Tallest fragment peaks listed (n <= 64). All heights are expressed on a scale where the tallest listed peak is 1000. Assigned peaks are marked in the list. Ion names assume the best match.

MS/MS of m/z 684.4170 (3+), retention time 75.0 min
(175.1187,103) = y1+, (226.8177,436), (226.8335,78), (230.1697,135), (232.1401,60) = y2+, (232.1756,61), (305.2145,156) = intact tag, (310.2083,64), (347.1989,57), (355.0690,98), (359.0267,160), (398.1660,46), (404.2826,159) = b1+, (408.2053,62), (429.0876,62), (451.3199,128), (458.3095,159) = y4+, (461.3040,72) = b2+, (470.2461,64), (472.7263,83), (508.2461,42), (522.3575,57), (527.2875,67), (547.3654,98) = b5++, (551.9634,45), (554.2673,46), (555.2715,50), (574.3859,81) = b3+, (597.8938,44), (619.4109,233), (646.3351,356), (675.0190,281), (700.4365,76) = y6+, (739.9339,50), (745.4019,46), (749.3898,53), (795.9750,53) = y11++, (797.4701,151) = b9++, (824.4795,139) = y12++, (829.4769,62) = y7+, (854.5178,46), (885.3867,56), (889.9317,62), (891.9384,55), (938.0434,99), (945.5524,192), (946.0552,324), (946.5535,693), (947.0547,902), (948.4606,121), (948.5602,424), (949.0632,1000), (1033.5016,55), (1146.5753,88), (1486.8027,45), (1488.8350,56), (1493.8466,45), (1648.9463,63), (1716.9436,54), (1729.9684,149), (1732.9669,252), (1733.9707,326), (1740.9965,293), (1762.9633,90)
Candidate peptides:
  (tmtpro)-VGLSK(tmtpro)EEIELLGR (0.90)
Modifications: a TMTpro tag on the N-terminus and a TMTpro tag on K5
Calculated monoisotopic mass: 2050.2283 Da
Share of listed intensity explained: 14%
Bond coverage: 9 of 12
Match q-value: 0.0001
Observed mass: 2050.229 Da
Order not shown by the fragments: S4-K5, I8-E9

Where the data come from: Cleaved with trypsin. The mass spectrometer used for acquisition was Orbitrap Fusion Lumos.